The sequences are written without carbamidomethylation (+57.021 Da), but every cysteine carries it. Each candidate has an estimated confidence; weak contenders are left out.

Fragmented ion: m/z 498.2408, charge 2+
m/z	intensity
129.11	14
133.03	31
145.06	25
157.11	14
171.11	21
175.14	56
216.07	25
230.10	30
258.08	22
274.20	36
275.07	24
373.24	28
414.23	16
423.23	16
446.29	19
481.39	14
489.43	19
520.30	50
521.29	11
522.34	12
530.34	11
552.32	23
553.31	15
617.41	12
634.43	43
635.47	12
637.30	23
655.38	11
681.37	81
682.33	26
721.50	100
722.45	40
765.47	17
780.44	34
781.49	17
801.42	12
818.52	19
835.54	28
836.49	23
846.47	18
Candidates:
#1 CNSNFVVR, probability 99%
Formula: C41H66N14O13S | Error: +1.6 ppm
Fragment ions: 133.03 (a1+), 157.11 (y1-H2O+), 175.14 (y1+), 258.08 (b2-NH3+), 274.20 (y2+), 275.07 (b2+), 373.24 (y3+), 489.43 (prec-H2O++), 520.30 (y4+), 521.29 (y4+ isotope), 634.43 (y5+), 635.47 (y5+ isotope), 721.50 (y6+), 722.45 (y6+ isotope), 835.54 (y7+)

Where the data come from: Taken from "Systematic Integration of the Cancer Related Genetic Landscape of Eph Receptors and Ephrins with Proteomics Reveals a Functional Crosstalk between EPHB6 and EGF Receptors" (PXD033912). The biological source of the sample is Homo sapiens. Sample details: strain: HEK293 Flp-In T-REx; material: cells; extract: streptavidin pulldown (BioID). Source instrument: Orbitrap Fusion. Fragment tolerance: 0.5 m/z.